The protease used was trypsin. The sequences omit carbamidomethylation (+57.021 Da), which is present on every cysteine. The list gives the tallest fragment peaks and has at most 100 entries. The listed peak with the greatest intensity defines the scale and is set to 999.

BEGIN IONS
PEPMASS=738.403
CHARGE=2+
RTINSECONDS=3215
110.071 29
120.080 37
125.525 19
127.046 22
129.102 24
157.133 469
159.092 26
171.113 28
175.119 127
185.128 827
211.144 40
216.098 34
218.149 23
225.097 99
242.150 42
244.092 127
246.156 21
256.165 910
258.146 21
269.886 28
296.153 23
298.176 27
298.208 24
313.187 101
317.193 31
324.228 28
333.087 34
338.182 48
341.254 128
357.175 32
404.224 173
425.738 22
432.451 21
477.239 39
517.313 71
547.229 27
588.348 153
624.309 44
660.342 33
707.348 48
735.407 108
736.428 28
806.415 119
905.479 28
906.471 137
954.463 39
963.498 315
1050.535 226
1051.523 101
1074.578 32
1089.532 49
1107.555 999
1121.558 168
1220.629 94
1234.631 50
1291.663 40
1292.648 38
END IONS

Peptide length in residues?
Its length is 16 residues.

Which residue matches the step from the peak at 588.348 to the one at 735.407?
Taking the difference yields 147.059, in agreement with phenylalanine (F), residue mass 147.068.

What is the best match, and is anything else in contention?
IAAIGSGGNFALSAAR (confident)

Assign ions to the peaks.
1107.555: y12, 256.165: b3, 185.128: b2, 157.133: a2, 963.498: y10, 1050.535: y11, 404.224: y4, 588.348: y6, 906.471: y9, 175.119: y1, 735.407: y7, 313.187: int. AAIG, 1220.629: y13, 517.313: y5, 1089.532: y12-H2O, 242.150: int. AIG, 1291.663: y14, 120.080: F immonium, 317.193: y3, 171.113: int. IG, 258.146: int. IGS, 246.156: y2

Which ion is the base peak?
Ion: y12. m/z: 1107.555. Corresponds to the last 12 residues (GSGGNFALSAAR), charge 1+.